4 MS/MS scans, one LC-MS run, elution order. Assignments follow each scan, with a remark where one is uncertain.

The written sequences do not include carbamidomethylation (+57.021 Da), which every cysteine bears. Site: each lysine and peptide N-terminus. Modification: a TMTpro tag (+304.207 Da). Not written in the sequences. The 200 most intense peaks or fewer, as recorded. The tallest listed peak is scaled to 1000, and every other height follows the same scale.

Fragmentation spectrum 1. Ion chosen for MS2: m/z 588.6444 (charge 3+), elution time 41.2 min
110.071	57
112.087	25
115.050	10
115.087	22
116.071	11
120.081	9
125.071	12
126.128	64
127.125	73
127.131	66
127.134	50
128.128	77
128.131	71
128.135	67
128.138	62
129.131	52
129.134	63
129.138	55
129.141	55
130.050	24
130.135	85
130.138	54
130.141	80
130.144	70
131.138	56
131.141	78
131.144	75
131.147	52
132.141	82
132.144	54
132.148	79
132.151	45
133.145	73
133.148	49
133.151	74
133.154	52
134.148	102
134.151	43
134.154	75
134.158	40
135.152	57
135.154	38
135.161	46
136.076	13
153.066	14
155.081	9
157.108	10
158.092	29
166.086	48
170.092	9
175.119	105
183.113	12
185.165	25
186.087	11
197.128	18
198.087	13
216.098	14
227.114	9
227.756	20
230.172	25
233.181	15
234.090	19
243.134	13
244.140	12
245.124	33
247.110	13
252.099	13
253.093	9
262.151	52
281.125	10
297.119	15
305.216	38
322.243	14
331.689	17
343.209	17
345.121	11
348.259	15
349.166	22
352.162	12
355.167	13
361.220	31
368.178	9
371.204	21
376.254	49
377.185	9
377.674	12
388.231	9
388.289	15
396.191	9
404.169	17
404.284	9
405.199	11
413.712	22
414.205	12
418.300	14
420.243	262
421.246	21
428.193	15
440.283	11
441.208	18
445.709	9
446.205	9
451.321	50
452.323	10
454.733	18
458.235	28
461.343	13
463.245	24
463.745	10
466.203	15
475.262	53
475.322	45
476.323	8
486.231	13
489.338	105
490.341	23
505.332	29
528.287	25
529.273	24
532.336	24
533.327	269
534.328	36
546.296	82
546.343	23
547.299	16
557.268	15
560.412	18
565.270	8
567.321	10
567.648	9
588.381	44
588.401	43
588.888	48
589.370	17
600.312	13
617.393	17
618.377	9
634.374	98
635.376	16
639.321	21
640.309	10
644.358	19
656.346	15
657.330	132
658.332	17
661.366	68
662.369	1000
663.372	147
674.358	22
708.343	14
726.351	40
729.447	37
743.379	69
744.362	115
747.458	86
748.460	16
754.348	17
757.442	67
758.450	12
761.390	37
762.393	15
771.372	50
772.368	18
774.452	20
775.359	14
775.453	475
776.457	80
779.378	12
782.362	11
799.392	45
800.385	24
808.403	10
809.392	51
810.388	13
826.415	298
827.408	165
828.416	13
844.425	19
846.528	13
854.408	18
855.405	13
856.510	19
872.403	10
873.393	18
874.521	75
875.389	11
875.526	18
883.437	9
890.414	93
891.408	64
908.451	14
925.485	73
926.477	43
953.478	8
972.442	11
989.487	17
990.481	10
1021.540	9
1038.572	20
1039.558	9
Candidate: DIELVM[Oxidation]S[Dehydrated]QANVSR - high, 90%
Modifications: oxidation on M6 and dehydration on S7; Molecular formula: C68[13C]7H127N19[15N]2O25S; Calculated mass: 1762.9208 Da; Protein match: Nascent polypeptide-associated complex subunit alpha (NACA, Q13765)
Peak annotations:
mz,ion
175.119,y1
262.151,y2
361.220,y3
475.262,y4
546.296,y5
674.358,y6
743.379,y7
890.414,y8
445.709,y8++
989.487,y9
420.243,b1
533.327,b2
662.369,b3
775.453,b4
874.521,b5
157.108,y1-H2O
158.092,y1-NH3
244.140,y2-H2O
245.124,y2-NH3
343.209,y3-H2O
458.235,y4-NH3
528.287,y5-H2O
529.273,y5-NH3
656.346,y6-H2O
657.330,y6-NH3
726.351,y7-NH3
826.415,y8-CH4SO
872.403,y8-H2O
873.393,y8-NH3
413.712,y8-CH4SO++
925.485,y9-CH4SO
1038.572,y10-CH4SO
644.358,b3-H2O
757.442,b4-H2O
856.510,b5-H2O
505.332,a2
634.374,a3
747.458,a4
846.528,a5
170.092,internal S[Dehydrated]Q-CO
186.087,internal AN
198.087,internal S[Dehydrated]Q
243.134,internal IE
247.110,internal VM[Oxidation]
345.121,internal M[Oxidation]S[Dehydrated]Q
112.087,imm. R-NH3
305.216,tag ion
126.128,reporter ion
127.125,reporter ion
127.131,reporter ion
127.134,reporter ion
128.128,reporter ion
128.131,reporter ion
128.135,reporter ion
128.138,reporter ion
129.131,reporter ion
129.134,reporter ion
129.138,reporter ion
129.141,reporter ion
130.135,reporter ion
130.138,reporter ion
130.141,reporter ion
130.144,reporter ion
131.138,reporter ion
131.141,reporter ion
131.144,reporter ion
131.147,reporter ion
132.141,reporter ion
132.144,reporter ion
132.148,reporter ion
132.151,reporter ion
133.145,reporter ion
133.148,reporter ion
133.151,reporter ion
133.154,reporter ion
134.148,reporter ion
134.151,reporter ion
134.154,reporter ion
134.158,reporter ion
135.152,reporter ion
135.154,reporter ion
135.161,reporter ion
421.246,b1 isotope
534.328,b2 isotope
547.299,y5 isotope
635.376,a3 isotope
658.332,y6-NH3 isotope
663.372,b3 isotope
748.460,a4 isotope
758.450,b4-H2O isotope
776.457,b4 isotope
875.526,b5 isotope

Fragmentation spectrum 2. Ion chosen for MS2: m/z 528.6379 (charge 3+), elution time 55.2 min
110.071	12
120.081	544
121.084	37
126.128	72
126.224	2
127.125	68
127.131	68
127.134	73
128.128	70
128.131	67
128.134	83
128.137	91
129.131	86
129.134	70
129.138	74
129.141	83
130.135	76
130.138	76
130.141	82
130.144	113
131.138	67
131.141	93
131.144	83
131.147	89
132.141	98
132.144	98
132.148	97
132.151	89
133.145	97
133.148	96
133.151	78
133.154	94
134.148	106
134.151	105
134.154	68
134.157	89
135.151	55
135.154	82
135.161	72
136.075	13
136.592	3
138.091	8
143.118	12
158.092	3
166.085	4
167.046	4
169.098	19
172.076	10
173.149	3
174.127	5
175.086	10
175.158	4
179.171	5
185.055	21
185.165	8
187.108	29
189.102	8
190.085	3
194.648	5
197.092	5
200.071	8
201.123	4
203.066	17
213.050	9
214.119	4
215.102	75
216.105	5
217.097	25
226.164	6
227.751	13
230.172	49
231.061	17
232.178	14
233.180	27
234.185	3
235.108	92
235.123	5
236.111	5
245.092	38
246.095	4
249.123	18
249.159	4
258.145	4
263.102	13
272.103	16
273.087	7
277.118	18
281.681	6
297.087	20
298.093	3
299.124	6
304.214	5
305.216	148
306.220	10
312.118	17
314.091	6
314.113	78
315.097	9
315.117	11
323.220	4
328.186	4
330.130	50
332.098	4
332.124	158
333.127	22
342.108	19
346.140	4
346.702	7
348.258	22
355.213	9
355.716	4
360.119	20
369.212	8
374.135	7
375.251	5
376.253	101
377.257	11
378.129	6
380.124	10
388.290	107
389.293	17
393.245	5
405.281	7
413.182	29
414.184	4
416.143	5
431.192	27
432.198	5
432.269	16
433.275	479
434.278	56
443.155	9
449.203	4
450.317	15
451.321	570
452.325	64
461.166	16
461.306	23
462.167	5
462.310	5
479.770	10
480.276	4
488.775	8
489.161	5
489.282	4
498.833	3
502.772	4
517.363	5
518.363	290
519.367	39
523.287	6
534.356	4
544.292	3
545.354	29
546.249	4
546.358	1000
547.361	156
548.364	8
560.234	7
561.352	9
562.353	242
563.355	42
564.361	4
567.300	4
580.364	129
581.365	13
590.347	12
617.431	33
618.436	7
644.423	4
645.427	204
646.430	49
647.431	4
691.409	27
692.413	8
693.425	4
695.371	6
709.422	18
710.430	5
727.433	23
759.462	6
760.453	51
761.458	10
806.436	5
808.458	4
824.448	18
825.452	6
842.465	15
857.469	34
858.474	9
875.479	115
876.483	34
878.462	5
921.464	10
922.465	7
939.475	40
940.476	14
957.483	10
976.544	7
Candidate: AGLVDD[Dehydrated]FEK - low, 60%; or AGLVDDFE[Dehydrated]K - very low, 15%
Positional isomers that this scan does not fully resolve.
Peak annotations, taking the likeliest candidate:
mz,ion
451.321,y1
226.164,y1++
580.364,y2
727.433,y3
824.448,y4
939.475,y5
376.253,b1
433.275,b2
546.358,b3
645.427,b4
760.453,b5
857.469,b6
562.353,y2-H2O
281.681,y2-H2O++
709.422,y3-H2O
355.213,y3-H2O++
806.436,y4-H2O
921.464,y5-H2O
348.258,a1
405.281,a2
518.363,a3
617.431,a4
185.055,internal DD[Dehydrated]-CO
187.108,internal VD-CO
213.050,internal DD[Dehydrated]
215.102,internal VD
217.097,internal D[Dehydrated]F-CO
245.092,internal D[Dehydrated]F
249.123,internal FE-CO
277.118,internal FE
312.118,internal VDD[Dehydrated]
328.186,internal LVD
360.119,internal DD[Dehydrated]F
374.135,internal D[Dehydrated]FE
489.161,internal DD[Dehydrated]FE
120.081,imm. F
305.216,tag ion
126.128,reporter ion
127.125,reporter ion
127.131,reporter ion
127.134,reporter ion
128.128,reporter ion
128.131,reporter ion
128.134,reporter ion
128.137,reporter ion
129.131,reporter ion
129.134,reporter ion
129.138,reporter ion
129.141,reporter ion
130.135,reporter ion
130.138,reporter ion
130.141,reporter ion
130.144,reporter ion
131.138,reporter ion
131.141,reporter ion
131.144,reporter ion
131.147,reporter ion
132.141,reporter ion
132.144,reporter ion
132.148,reporter ion
132.151,reporter ion
133.145,reporter ion
133.148,reporter ion
133.151,reporter ion
133.154,reporter ion
134.148,reporter ion
134.151,reporter ion
134.154,reporter ion
134.157,reporter ion
135.151,reporter ion
135.154,reporter ion
135.161,reporter ion
121.084,imm. F isotope
216.105,internal VD isotope
246.095,internal D[Dehydrated]F isotope
306.220,tag ion isotope
355.716,y3-H2O++ isotope
377.257,b1 isotope
434.278,b2 isotope
452.325,y1 isotope
519.367,a3 isotope
547.361,b3 isotope
548.364,b3 2nd isotope
563.355,y2-H2O isotope
564.361,y2-H2O 2nd isotope
581.365,y2 isotope
618.436,a4 isotope
646.430,b4 isotope
647.431,b4 2nd isotope
710.430,y3-H2O isotope
761.458,b5 isotope
825.452,y4 isotope
858.474,b6 isotope
922.465,y5-H2O isotope
940.476,y5 isotope

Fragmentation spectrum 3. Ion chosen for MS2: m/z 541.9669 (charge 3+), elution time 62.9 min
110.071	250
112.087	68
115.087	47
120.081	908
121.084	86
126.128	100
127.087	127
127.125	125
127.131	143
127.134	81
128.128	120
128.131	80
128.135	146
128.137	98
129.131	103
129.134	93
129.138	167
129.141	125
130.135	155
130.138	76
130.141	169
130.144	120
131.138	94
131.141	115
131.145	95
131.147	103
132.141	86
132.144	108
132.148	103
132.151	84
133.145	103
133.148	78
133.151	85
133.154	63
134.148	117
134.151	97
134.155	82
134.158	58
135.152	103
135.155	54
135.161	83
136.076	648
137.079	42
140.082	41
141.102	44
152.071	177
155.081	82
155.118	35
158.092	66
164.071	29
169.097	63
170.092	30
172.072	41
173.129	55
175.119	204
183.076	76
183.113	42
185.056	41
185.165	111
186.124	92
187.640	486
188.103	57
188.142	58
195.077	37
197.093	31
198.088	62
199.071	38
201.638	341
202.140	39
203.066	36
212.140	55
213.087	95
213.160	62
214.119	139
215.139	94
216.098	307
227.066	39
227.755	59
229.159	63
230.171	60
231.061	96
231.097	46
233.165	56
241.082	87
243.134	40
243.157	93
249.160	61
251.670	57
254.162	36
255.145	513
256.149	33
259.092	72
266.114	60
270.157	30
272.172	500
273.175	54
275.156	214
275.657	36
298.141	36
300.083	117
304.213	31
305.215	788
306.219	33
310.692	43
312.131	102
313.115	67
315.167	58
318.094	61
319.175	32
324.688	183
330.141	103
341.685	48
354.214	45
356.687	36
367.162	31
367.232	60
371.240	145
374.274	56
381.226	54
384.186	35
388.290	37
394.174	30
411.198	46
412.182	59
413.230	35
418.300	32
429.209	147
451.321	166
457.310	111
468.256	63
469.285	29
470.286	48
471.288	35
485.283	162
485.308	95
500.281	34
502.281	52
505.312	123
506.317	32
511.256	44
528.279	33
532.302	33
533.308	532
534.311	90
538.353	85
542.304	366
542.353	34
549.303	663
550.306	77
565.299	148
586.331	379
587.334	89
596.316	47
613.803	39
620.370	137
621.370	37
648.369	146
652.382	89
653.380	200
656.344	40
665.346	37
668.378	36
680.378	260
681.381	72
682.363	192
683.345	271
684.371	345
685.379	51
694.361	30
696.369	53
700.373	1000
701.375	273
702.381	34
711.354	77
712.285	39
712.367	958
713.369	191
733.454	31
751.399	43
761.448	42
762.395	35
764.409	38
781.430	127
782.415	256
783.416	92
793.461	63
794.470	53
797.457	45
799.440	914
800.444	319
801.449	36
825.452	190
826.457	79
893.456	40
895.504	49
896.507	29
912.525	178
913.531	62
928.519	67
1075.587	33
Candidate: PM[Dioxidation]FIVNTNVPR - high, 85%
Modifications: dioxidation on M2; Molecular formula: C66[13C]7H119N17[15N]2O20S; Calculated mass: 1622.8775 Da; Protein match: Macrophage migration inhibitory factor (MIF, P14174)
Peak annotations:
mz,ion
175.119,y1
272.172,y2
371.240,y3
186.124,y3++
485.283,y4
586.331,y5
700.373,y6
799.440,y7
912.525,y8
565.299,b2
712.367,b3
825.452,b4
158.092,y1-NH3
254.162,y2-H2O
255.145,y2-NH3
354.214,y3-NH3
468.256,y4-NH3
682.363,y6-H2O
683.345,y6-NH3
341.685,y6-H2O++
781.430,y7-H2O
782.415,y7-NH3
895.504,y8-NH3
694.361,b3-H2O
374.274,a1
684.371,a3
797.457,a4
185.165,internal IV-CO
188.103,internal NT-CO
198.088,internal NT-H2O
213.160,internal IV
214.119,internal VN
216.098,internal NT
312.131,internal NTN-H2O
315.167,internal VNT
330.141,internal NTN
429.209,internal VNTN
112.087,imm. R-NH3
120.081,imm. F
305.215,tag ion
126.128,reporter ion
127.125,reporter ion
127.131,reporter ion
127.134,reporter ion
128.128,reporter ion
128.131,reporter ion
128.135,reporter ion
128.137,reporter ion
129.131,reporter ion
129.134,reporter ion
129.138,reporter ion
129.141,reporter ion
130.135,reporter ion
130.138,reporter ion
130.141,reporter ion
130.144,reporter ion
131.138,reporter ion
131.141,reporter ion
131.145,reporter ion
131.147,reporter ion
132.141,reporter ion
132.144,reporter ion
132.148,reporter ion
132.151,reporter ion
133.145,reporter ion
133.148,reporter ion
133.151,reporter ion
133.154,reporter ion
134.148,reporter ion
134.151,reporter ion
134.155,reporter ion
134.158,reporter ion
135.152,reporter ion
135.155,reporter ion
135.161,reporter ion
121.084,imm. F isotope
256.149,y2-NH3 isotope
273.175,y2 isotope
306.219,tag ion isotope
587.334,y5 isotope
685.379,a3 isotope
701.375,y6 isotope
702.381,y6 2nd isotope
713.369,b3 isotope
783.416,y7-NH3 isotope
800.444,y7 isotope
801.449,y7 2nd isotope
826.457,b4 isotope
896.507,y8-NH3 isotope
913.531,y8 isotope

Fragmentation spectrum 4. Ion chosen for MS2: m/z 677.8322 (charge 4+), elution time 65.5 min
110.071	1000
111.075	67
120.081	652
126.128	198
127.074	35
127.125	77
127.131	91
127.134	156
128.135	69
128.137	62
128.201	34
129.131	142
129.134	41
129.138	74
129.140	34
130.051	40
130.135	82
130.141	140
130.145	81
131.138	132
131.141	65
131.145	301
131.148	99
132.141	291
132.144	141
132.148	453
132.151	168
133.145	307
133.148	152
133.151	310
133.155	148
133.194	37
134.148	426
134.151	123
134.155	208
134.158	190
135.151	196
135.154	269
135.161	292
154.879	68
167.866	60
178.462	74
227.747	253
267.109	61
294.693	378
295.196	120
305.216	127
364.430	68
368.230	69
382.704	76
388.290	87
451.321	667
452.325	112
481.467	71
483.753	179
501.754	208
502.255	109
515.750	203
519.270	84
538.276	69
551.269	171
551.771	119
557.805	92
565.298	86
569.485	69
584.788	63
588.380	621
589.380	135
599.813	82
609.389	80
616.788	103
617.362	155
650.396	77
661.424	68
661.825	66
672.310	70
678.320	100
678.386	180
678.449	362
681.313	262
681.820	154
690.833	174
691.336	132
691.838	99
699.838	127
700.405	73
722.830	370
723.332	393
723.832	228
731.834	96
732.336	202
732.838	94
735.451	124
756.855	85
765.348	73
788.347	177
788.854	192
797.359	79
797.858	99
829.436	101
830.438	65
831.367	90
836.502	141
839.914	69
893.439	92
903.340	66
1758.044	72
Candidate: PSQM[Oxidation]EHAMETMMFTFHK isolated at M+1 - very high, 99%
Modifications: oxidation on M4; Molecular formula: C106[13C]14H185N25[15N]4O33S4; Calculated mass: 2706.2924 Da; Protein match: Protein S100-A10 (S100A10, P60903)
Peak annotations:
mz,ion
451.321,y1
588.380,y2
294.693,y2++
735.451,y3
368.230,y3++
836.502,y4
557.805,y6++
617.362,b3
893.439,b5
515.750,b6++
551.269,b7++
616.788,b8++
681.313,b9++
731.834,b10++
797.359,b11++
829.436,b5-CH4SO
672.310,b9-H2O++
722.830,b10-H2O++
723.332,b10-NH3++
788.347,b11-H2O++
788.854,b11-NH3++
267.109,internal EH
110.071,imm. H
120.081,imm. F
305.216,tag ion
126.128,reporter ion
127.125,reporter ion
127.131,reporter ion
127.134,reporter ion
128.135,reporter ion
128.137,reporter ion
129.131,reporter ion
129.134,reporter ion
129.138,reporter ion
129.140,reporter ion
130.135,reporter ion
130.141,reporter ion
130.145,reporter ion
131.138,reporter ion
131.141,reporter ion
131.145,reporter ion
131.148,reporter ion
132.141,reporter ion
132.144,reporter ion
132.148,reporter ion
132.151,reporter ion
133.145,reporter ion
133.148,reporter ion
133.151,reporter ion
133.155,reporter ion
134.148,reporter ion
134.151,reporter ion
134.155,reporter ion
134.158,reporter ion
135.151,reporter ion
135.154,reporter ion
135.161,reporter ion
111.075,imm. H isotope
295.196,y2++ isotope
452.325,y1 isotope
551.771,b7++ isotope
589.380,y2 isotope
681.820,b9++ isotope
723.832,b10-NH3++ isotope
732.336,b10++ isotope
732.838,b10++ 2nd isotope
797.858,b11++ isotope
830.438,b5-CH4SO isotope

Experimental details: Derived from Homo sapiens. Recorded for this sample: material: cells. Protein cleavage by trypsin. The fragments were produced by HCD.